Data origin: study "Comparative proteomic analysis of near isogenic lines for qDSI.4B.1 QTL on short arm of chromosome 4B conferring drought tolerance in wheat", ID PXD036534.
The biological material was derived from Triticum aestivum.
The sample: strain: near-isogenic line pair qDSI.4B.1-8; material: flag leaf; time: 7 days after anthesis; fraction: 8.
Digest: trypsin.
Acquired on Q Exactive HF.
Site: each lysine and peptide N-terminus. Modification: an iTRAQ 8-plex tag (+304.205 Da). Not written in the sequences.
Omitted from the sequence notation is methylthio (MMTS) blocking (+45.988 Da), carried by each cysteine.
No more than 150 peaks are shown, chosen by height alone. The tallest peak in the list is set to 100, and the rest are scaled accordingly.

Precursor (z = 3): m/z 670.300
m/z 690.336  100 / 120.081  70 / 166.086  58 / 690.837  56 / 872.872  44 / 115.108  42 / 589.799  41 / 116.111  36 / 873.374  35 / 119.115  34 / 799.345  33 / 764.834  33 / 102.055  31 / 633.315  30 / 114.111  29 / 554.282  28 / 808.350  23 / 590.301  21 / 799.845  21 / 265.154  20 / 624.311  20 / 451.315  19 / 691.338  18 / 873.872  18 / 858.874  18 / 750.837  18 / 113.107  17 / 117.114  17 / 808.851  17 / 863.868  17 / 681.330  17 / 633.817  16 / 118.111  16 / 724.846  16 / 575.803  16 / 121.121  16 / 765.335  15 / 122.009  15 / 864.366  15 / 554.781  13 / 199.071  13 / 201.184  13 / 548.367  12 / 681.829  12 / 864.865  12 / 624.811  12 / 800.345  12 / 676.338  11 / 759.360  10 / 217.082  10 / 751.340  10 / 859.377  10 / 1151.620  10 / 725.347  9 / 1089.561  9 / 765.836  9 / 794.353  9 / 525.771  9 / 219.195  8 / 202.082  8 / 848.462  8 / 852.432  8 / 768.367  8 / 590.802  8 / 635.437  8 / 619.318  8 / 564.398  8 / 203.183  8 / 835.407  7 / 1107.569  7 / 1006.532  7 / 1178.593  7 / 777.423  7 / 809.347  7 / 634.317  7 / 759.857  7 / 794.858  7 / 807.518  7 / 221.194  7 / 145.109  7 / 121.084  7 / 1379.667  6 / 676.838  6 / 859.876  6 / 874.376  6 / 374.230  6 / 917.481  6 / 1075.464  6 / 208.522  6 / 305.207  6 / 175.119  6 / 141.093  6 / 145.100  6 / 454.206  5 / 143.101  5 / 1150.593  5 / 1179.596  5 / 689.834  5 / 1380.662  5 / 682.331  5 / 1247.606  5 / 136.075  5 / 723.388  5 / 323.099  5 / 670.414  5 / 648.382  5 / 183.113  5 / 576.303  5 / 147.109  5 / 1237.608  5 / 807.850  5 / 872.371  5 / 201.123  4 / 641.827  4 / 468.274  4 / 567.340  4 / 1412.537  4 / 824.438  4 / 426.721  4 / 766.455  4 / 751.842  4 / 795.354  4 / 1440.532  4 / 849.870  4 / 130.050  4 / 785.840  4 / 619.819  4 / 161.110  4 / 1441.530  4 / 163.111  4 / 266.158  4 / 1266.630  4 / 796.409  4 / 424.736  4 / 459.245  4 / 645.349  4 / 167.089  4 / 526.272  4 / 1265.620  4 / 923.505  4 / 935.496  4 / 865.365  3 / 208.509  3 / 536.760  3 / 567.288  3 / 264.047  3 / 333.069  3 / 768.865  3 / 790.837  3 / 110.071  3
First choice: CLREPTGASNCSEVF (confidence 99%)
PTMs: only the fixed ones
Chemical formula: C75[13C]7H133N22[15N]O27S4
Intensity explained: 66%
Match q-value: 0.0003
Residues whose order the peaks leave open: P5-T6
Peak identities:
166.086	y1
265.154	y2
454.206	b1
567.288	b2
723.388	b3
852.432	b4
426.721	b4++
525.771	b6++
554.282	b7++
1178.593	b8
589.799	b8++
1265.620	b9
633.315	b9++
1379.667	b10
690.336	b10++
764.834	b11++
808.350	b12++
872.872	b13++
835.407	b4-NH3
1247.606	b9-H2O
624.311	b9-H2O++
681.330	b10-H2O++
799.345	b12-H2O++
863.868	b13-H2O++
824.438	a4
1150.593	a8
199.071	int(SE-H2O)
202.082	int(SN)
217.082	int(SE)
264.047	int(NC)
102.055	Imm-E
113.107	reporter ion
114.111	reporter ion
115.108	reporter ion
116.111	reporter ion
117.114	reporter ion
118.111	reporter ion
119.115	reporter ion
121.121	reporter ion
167.089	y1 isotope
266.158	y2 isotope
526.272	b6++ isotope
554.781	b7++ isotope
590.301	b8++ isotope
590.802	b8++ 2nd isotope
624.811	b9-H2O++ isotope
633.817	b9++ isotope
634.317	b9++ 2nd isotope
681.829	b10-H2O++ isotope
682.331	b10-H2O++ 2nd isotope
690.837	b10++ isotope
691.338	b10++ 2nd isotope
765.335	b11++ isotope
765.836	b11++ 2nd isotope
799.845	b12-H2O++ isotope
800.345	b12-H2O++ 2nd isotope
808.851	b12++ isotope
809.347	b12++ 2nd isotope
864.366	b13-H2O++ isotope
864.865	b13-H2O++ 2nd isotope
865.365	b13-H2O++ 3rd isotope
873.374	b13++ isotope
873.872	b13++ 2nd isotope
874.376	b13++ 3rd isotope
1179.596	b8 isotope
1266.630	b9 isotope
1380.662	b10 isotope